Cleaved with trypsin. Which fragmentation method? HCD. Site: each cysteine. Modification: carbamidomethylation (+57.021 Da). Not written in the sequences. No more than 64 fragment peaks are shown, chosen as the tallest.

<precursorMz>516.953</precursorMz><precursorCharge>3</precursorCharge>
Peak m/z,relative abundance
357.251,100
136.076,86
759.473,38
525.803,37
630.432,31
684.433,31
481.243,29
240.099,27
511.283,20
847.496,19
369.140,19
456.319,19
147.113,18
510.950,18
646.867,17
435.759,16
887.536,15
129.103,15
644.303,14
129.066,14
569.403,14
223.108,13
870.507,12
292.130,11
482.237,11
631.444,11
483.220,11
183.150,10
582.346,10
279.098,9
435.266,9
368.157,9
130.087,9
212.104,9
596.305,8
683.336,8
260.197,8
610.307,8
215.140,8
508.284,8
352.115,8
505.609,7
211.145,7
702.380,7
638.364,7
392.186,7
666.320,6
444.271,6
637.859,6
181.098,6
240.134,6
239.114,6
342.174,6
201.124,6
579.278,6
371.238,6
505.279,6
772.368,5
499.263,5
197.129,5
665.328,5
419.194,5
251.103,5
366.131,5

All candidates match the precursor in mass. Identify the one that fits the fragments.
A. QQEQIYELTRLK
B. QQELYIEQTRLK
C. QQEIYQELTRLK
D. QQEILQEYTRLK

C

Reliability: 0.99
Fragment annotation: y1 (147.113); y2 (260.197); y5 (630.432); y6 (759.473); y7 (887.536); y7²⁺ (444.271); y8²⁺ (525.803); y9²⁺ (582.346); y10²⁺ (646.867); y1-H2O (129.103); y1-NH3 (130.087); y6-H2O²⁺ (371.238); y7-NH3 (870.507); y7-H2O²⁺ (435.266); y7-NH3²⁺ (435.759); y10-H2O²⁺ (637.859); y11-NH3²⁺ (702.380); b2-H2O (239.114); b2-NH3 (240.099); b3-H2O (368.157); b3-NH3 (369.140); b4-H2O (481.243); b5-H2O (644.303); b6-H2O (772.368); prec-H2O³⁺ (510.950); prec-NH3³⁺ (511.283); LT-H2O internal (197.129); LT internal (215.140); YQ internal (292.130); imm(Y) (136.076); y10-H2O²⁺ isotope (638.364)